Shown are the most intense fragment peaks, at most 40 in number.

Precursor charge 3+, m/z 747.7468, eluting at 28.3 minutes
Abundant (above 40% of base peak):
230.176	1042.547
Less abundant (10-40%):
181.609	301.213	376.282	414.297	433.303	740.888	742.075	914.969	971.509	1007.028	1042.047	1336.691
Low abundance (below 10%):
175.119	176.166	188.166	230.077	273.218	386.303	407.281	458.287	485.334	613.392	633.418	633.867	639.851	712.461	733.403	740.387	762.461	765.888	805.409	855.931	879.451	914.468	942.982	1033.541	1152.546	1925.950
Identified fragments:
a1: 273.218
b1: 301.213
y1: 376.282
a2: 386.303
b2: 414.297
y2: 433.303
b3: 485.334
b4: 613.392
y4: 633.418
b5: 712.461
parent-NH3 3+: 742.075
y5: 762.461
y16 2+: 914.468
Proposed sequence: (tmt)-AIAQVGTISANSDETVGK(tmt) with a sodium ion in place of a proton (+21.982 Da) (unlocalised)
Estimated probability: 90%
Source protein: Chaperonin GroEL (groEL, P0A6F7)
Protein positions: 143-160
Species: Escherichia coli

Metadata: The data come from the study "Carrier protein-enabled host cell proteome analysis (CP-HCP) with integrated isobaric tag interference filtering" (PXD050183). The specimen is from Escherichia coli. Protease for the digest: trypsin. MS instrument: Orbitrap Fusion | fragmentation: HCD.